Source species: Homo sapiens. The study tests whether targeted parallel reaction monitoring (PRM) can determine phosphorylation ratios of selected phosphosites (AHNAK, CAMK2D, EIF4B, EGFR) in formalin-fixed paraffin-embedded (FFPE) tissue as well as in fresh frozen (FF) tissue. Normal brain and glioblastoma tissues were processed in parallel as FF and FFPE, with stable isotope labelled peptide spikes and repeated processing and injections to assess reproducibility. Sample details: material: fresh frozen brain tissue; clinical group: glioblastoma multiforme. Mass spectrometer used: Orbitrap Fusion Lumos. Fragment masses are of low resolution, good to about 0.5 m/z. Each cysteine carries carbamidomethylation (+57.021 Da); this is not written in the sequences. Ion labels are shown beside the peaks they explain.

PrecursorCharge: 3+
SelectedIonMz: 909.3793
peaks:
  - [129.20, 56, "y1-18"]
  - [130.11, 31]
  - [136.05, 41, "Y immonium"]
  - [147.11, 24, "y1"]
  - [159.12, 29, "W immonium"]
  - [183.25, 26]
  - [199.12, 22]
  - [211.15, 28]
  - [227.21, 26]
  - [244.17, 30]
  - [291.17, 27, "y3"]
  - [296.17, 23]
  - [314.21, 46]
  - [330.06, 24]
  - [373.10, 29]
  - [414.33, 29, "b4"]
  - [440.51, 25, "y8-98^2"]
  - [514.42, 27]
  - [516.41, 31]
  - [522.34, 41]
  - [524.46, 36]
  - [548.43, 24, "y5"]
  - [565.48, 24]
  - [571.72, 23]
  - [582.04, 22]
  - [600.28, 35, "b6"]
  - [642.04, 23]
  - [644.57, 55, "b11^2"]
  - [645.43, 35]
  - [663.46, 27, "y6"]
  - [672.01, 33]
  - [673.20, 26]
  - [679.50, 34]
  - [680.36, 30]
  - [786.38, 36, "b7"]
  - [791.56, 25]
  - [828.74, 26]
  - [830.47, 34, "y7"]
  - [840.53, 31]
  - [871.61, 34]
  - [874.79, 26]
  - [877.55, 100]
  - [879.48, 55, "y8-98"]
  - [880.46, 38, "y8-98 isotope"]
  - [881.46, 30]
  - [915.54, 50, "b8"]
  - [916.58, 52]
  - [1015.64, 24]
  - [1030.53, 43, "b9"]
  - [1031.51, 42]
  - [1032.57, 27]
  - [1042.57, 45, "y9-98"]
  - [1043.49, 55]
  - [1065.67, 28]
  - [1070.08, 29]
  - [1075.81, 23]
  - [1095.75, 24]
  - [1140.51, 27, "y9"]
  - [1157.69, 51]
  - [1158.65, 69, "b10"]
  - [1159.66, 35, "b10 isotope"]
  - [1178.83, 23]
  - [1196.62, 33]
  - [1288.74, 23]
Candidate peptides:
1) GRAEGEWEDQEALDYFS[Phospho]DKESGK: confident
Error: -0.7 ppm | Bond coverage: 13 of 22 | Species: Homo sapiens | Neutral mass: 2725.116 Da | Residues the ladder does not order: G1-E4, G5-E6, A12-D14, Y15-F16, K19-E20, S21-G22